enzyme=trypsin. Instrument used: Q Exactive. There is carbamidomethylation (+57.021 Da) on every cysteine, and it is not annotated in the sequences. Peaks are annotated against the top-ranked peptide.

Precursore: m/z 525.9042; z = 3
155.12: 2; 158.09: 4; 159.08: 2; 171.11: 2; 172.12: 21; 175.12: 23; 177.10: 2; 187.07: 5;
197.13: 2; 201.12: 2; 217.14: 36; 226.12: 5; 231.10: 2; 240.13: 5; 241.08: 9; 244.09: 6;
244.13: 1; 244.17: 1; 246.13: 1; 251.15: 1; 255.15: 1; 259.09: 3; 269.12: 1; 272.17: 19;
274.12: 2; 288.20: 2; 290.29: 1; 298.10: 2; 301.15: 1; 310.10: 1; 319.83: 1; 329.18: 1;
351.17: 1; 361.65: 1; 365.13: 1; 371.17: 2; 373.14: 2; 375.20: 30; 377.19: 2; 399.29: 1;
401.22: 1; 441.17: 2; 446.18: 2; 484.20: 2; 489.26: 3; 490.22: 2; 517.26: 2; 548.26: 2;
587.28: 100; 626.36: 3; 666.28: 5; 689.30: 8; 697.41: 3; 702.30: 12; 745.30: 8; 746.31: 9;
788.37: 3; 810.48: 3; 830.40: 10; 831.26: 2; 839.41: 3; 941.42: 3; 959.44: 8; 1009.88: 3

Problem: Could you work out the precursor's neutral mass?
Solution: By the relation M = (m/z − 1.00728) × 3, M is 1574.691 Da.

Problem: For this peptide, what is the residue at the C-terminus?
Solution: R (arginine).

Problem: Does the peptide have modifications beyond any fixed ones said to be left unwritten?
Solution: Negative.

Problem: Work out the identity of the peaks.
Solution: 175.12 y1 | 375.20 y3 | 490.22 y4 | 587.28 y5 | 702.30 y6 | 830.40 y7 | 959.44 y8 | 666.28 y12++ | 746.31 b7 | 158.09 y1-NH3 | 941.42 y8-H2O | 217.14 a2 | 159.08 int. GE-CO | 171.11 int. LG | 187.07 int. GE | 231.10 int. EE-CO | 241.08 int. EE-H2O | 244.09 int. GGE | 244.13 int. KD | 259.09 int. EE | 373.14 int. GGEE

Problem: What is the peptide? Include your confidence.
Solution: MLGGEEEKDPDAER
Certainty: firm, 99%

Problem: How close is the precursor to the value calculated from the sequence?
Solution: The computed m/z is 525.9034; the error is therefore +1.6 ppm.

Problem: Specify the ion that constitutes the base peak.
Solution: You are looking at y5 at m/z 587.28, which corresponds to the last 5 residues (PDAER), charge 1+.